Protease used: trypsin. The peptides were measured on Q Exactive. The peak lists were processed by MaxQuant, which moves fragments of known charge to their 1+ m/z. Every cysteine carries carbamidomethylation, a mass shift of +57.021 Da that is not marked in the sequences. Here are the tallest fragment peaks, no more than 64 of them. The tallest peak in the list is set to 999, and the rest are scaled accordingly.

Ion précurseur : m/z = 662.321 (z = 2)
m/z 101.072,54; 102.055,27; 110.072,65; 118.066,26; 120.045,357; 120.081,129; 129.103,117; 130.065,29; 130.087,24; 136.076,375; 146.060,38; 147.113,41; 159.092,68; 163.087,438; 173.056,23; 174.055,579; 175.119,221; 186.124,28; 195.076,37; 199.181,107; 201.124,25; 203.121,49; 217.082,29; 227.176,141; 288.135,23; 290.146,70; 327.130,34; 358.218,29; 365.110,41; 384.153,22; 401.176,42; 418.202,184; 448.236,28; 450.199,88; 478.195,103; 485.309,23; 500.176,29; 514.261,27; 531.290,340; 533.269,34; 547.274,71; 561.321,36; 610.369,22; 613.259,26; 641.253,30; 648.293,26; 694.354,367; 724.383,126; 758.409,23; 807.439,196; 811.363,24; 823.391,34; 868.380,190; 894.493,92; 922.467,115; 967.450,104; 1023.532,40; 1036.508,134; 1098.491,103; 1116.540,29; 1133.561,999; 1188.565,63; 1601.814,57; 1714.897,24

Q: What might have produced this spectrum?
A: GDQEGIYLMAAR (prob. 99%)

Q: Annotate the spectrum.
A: 175.119 (y1), 448.236 (y4), 561.321 (y5), 724.383 (y6), 894.493 (y8), 1023.532 (y9), 173.056 (b2), 101.072 (Imm-Q), 102.055 (Imm-E), 136.076 (Imm-Y)

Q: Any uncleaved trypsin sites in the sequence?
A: No missed sites.

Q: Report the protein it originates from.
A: Kinesin-like protein (Tb11.02.0790, Q386I3), residues 286 to 297.